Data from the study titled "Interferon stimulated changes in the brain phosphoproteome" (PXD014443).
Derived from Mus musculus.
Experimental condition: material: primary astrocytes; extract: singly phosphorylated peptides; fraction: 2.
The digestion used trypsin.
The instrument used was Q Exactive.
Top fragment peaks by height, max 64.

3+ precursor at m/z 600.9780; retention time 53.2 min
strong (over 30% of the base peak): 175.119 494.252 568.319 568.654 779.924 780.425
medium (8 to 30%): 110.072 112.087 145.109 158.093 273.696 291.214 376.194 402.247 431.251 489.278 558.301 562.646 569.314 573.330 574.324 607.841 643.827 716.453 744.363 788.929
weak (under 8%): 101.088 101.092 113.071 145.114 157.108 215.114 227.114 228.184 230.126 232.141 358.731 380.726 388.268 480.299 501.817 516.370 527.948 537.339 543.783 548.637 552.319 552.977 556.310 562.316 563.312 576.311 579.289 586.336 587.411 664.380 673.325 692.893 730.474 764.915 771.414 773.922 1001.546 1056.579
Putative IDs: {"[+144.1021]-K[+144.1021]GLESRADS[+79.9663]IGSGR": 0.99}
Precursor error: -0.7 ppm | Matched intensity: 62% | Cleavages seen: 9 of 13 | From protein: Arf-GAP with GTPase, ANK repeat and PH domain-containing protein 1 (Agap1, Q8BXK8) | Location: 331-344 | Observed mass: 1799.912 Da | Stretches of unproven order: K1-L3, A7-D8, G11-S12
Peak annotations: R-17 immonium (112.087), intact tag (145.109), y1-18 (157.108), y1-17 (158.093), y1 (175.119), y2-17 (215.114), y2 (232.141), b4^2 (358.731), y4 (376.194), b5^2 (402.247), b6^2 (480.299), y5 (489.278), y10-98^2 (494.252), y6-98 (558.301), precursor-98^3 (568.319), precursor-98^3 M+1 (568.654), b8^2 (573.330), b3 (587.411), b9-98^2 (607.841), y13-98^2 (643.827), b10-98^2 (664.380), y7-98 (673.325), b11-98^2 (692.893), b4 (716.453), y8-98 (744.363), b13-98^2 (764.915)